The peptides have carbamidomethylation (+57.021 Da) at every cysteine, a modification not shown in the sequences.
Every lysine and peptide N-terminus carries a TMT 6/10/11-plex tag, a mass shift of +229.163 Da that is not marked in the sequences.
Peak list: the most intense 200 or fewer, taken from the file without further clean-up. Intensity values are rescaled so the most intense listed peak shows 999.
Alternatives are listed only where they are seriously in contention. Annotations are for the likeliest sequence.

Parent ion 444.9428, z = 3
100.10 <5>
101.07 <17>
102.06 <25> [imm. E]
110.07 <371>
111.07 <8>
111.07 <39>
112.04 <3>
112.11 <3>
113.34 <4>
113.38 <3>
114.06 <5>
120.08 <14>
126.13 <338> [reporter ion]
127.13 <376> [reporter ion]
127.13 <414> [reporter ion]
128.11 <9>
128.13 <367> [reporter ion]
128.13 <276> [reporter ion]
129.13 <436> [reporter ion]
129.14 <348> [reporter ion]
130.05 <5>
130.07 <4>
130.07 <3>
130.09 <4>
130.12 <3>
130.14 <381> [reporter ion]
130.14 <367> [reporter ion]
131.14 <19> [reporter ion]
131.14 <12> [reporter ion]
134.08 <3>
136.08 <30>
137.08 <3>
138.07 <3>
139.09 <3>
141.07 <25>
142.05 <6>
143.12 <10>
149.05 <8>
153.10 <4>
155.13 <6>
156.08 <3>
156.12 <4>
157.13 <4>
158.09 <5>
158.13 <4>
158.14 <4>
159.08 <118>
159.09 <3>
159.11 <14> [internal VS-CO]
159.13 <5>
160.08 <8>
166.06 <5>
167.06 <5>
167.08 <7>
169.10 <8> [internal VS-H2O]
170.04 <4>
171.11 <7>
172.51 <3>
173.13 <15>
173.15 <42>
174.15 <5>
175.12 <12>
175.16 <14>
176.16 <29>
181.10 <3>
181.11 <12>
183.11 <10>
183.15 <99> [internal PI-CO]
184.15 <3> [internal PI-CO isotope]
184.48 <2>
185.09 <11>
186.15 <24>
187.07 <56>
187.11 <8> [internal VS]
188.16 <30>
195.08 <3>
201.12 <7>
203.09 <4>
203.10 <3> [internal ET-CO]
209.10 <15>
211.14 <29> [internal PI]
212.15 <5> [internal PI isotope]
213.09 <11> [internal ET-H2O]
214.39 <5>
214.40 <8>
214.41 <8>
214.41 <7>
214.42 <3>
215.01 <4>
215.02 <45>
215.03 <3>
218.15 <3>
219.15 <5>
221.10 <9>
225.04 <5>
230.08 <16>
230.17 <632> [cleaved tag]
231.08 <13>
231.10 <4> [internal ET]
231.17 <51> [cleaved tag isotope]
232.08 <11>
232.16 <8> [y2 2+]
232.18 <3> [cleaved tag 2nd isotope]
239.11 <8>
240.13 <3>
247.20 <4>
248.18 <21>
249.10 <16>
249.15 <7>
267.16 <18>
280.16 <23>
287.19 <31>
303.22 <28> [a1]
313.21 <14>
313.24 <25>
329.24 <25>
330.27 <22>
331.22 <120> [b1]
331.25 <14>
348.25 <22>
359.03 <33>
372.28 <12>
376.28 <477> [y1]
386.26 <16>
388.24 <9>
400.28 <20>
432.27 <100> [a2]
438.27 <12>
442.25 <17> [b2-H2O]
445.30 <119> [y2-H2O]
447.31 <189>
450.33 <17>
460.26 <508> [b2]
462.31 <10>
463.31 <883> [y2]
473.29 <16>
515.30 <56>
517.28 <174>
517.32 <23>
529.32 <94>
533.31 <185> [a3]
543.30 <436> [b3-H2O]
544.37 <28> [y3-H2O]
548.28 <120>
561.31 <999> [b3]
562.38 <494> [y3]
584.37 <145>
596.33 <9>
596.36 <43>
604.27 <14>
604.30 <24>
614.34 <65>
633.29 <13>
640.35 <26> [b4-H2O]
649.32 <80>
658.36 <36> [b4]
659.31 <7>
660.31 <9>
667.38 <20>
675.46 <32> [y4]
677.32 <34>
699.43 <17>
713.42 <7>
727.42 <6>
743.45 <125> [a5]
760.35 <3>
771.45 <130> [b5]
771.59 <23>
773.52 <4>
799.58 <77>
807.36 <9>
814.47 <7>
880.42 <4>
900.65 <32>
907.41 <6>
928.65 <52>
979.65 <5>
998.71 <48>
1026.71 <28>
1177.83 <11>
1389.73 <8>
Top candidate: TETPIVSK, 99%
Mods: only the fixed ones
Mass error: -0.0 ppm
Intensity explained: 74%
Cleavages seen: 7 of 7
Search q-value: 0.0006
Protein match: Vesicle-associated membrane protein-associated protein B/C (VAPB, O95292)
Protein positions: 148-155
Precursor neutral mass: 1331.807 Da
Order not shown by the fragments: none

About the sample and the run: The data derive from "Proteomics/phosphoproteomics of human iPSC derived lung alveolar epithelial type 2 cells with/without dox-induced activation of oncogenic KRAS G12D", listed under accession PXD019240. Sample from Homo sapiens. Recorded for this sample: strain: iPSC line with NKX2-1 GFP and SFTPC tdTomato reporters; material: iPSC-derived alveolar epithelial type 2 cells; genotype: doxycycline-inducible KRAS G12D in AAVS1; extract: whole proteome; tmt mix: doxycycline vs vehicle. Protein digestion was performed with trypsin. MS instrument: Q Exactive HF-X. Fragment peaks have been charge-reduced to 1+ wherever their charge could be determined.